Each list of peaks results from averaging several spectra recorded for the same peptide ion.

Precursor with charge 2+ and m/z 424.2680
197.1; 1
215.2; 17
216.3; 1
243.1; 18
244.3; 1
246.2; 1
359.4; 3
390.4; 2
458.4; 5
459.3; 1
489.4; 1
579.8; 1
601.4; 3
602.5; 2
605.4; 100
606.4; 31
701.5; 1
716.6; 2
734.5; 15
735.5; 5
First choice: IEFVIVK
Reliability: 0.99
PTMs: none
Share of listed intensity explained: 93%
Protein: Putative uncharacterized oxidoreductase C513.07 (SPAC513.07, Q9UT59)
Protein's organism: Schizosaccharomyces pombe
Residues the ladder does not order: none
Fragment ions: 215.2 (a2); 243.1 (b2); 246.2 (y2); 359.4 (y3); 458.4 (y4); 459.3 (y4 isotope); 605.4 (y5); 606.4 (y5 isotope); 701.5 (b6); 734.5 (y6); 735.5 (y6 isotope)

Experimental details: The sample is from Schizosaccharomyces pombe. The data were collected using CID fragmentation. The fragment scans are low resolution (about ±0.5 m/z).